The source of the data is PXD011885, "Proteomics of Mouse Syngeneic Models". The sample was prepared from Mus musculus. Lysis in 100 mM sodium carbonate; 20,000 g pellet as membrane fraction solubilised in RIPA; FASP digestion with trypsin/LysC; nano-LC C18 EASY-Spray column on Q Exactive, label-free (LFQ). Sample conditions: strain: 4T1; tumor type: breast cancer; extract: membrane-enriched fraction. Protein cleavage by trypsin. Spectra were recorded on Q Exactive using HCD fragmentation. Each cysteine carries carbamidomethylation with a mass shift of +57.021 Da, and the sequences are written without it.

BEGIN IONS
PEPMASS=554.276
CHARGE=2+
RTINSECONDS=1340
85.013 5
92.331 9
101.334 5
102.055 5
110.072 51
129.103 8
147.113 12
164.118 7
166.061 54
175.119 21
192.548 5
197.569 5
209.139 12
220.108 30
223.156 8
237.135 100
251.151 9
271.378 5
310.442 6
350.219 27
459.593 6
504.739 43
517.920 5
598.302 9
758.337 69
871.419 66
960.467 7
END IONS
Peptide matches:
#1 VHICGQTHR (confidence 0.90)
Modifications: only the fixed ones | Calculated monoisotopic mass: 1106.5403 Da | Bond coverage: 5 of 8 | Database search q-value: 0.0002 | Protein: Myoferlin (Myof, Q69ZN7) | Residues: 222-230 | Organism: Mus musculus | Order not shown by the fragments: G5-H8
Interpreted peaks: 110.072 = Imm-H; 175.119 = y1; 209.139 = a2; 223.156 = int(HI-CO); 237.135 = b2; 251.151 = int(HI); 350.219 = b3; 504.739 = y8^2; 598.302 = y5; 758.337 = y6; 871.419 = y7